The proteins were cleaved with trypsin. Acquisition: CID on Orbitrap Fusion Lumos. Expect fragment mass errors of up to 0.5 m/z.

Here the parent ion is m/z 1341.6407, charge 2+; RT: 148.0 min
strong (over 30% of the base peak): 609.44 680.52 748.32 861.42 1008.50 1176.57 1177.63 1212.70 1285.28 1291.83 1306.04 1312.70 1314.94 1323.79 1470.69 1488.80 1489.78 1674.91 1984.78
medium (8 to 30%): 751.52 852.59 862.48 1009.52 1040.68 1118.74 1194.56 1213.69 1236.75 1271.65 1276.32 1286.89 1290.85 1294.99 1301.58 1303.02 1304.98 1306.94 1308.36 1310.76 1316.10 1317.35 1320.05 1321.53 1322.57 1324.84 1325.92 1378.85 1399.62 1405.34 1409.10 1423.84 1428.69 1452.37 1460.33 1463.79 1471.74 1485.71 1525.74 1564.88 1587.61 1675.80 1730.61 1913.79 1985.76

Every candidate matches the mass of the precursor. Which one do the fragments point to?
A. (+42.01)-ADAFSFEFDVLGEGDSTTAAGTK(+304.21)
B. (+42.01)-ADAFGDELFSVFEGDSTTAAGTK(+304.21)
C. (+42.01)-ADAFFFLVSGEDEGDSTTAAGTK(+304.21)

Answer: B ((+42.01)-ADAFGDELFSVFEGDSTTAAGTK(+304.21)). b and y ions matched in the spectrum: 9 for A, 16 for B and 9 for C.

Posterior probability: 99%
Annotated peaks: 1488.80 y12; 1176.57 b11-18; 1674.91 y14; 861.42 b8; 1008.50 b9; 1212.70 y10; 1470.69 b13; 1489.78 y12+i; 1285.28 y22^2; 1177.63 b11-18+i; 748.32 b7; 680.52 y4; 609.44 y3; 1040.68 y8; 1675.80 y14+i; 1194.56 b11; 1213.69 y10+i; 852.59 y6; 751.52 y5; 1009.52 b9+i; 862.48 b8+i; 1276.32 y22-18^2; 1913.79 b18-18; 1118.74 y19^2